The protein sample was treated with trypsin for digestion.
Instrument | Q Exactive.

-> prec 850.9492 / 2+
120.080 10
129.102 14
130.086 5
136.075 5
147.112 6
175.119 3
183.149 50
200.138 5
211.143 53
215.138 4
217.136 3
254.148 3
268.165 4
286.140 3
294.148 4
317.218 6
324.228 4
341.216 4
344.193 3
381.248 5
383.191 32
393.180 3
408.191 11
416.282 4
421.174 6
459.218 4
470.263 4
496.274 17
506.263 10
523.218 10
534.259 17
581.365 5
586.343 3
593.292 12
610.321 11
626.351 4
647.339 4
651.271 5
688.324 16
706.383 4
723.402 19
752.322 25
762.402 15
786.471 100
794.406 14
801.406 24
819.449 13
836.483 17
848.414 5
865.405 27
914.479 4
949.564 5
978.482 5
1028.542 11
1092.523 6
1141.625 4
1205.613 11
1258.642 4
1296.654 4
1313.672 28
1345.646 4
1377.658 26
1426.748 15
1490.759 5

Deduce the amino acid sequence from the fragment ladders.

Precursor: m/z 850.9492; charge: 2+; neutral mass: 1699.884 Da.

For the y series, read from the C-terminus and start from water plus a proton (19.018):
y1 147.112: +128.094 = K
y2 294.148: +147.036 = M(+15.99)
y3 408.191: +114.043 = N
y4 523.218: +115.027 = D
y5 651.271: +128.053 = Q
y6 752.322: +101.051 = T
y7 865.405: +113.083 = L/I
y8 978.482: +113.077 = L/I
y9 1092.523: +114.041 = N
y10 1205.613: +113.090 = L/I
y12 1377.658: +172.045 = possibly D + G
y13 1490.759: +113.101 = L/I
Subtract the last y ion from the whole peptide (MH+): 210.13 = possibly L/I + P

b-ion series, N-terminus onward, starting at 1.007 (a proton):
b2 211.143: +210.136 = possibly L/I + P
b3 324.228: +113.085 = L/I
b4 381.248: +57.020 = G
b5 496.274: +115.026 = D
b7 723.402: +227.128 = possibly A + R, or L/I + N, or Q + V
b8 836.483: +113.081 = L/I
b9 949.564: +113.081 = L/I

The steps fix <gap 210.136>LGDLNLLTQDNM[Oxidation]K, where a mass stands for residues that they leave open. Leu and Ile weigh the same, so both are written L.

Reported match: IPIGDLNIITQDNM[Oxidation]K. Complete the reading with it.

IP weighs 210.137, for the gap of 210.136.
Its calculated mass is 1699.881 Da, and the precursor gives 1699.884.

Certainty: secure
Peak annotations: 211.143 = b2; 183.149 = a2; 383.191 = int. PIGD; 1313.672 = y12-CH4SO; 865.405 = y7; 1377.658 = y12; 752.322 = y6; 801.406 = y7-CH4SO; 723.402 = b7; 836.483 = b8; 496.274 = b5; 688.324 = y6-CH4SO; 762.402 = y14-CH4SO++; 1426.748 = y13-CH4SO; 129.102 = y1-H2O; 794.406 = y14++; 819.449 = b8-NH3; 408.191 = y3; 610.321 = int. PIGDLN; 1205.613 = y10; 523.218 = y4; 147.112 = y1; 1092.523 = y9; 1490.759 = y13; 978.482 = y8; 130.086 = y1-NH3; 651.271 = y5; 949.564 = b9; 381.248 = b4; 294.148 = y2; 268.165 = int. PIG; 341.216 = int. LNI; 324.228 = b3; 459.218 = y4-CH4SO; 706.383 = b7-NH3; 215.138 = int. IT; 286.140 = int. IGD; 344.193 = y3-CH4SO